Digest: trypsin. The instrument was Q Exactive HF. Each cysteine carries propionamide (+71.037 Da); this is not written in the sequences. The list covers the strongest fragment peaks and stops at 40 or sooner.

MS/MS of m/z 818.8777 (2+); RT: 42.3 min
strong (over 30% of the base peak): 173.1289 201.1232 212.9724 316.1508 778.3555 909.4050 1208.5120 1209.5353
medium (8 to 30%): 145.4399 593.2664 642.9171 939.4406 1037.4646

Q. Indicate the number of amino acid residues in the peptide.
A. Number of residues: 15.

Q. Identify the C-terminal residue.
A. Residue: lysine (K).

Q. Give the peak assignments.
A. a2 173.1289 | b2 201.1232 | b3 316.1508 | y5 593.2664 | y7 778.3555 | y8 909.4050 | y9 1037.4646 | y11 1208.5120

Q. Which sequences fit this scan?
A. SLDIGNQMNASEETK
Probability: 99%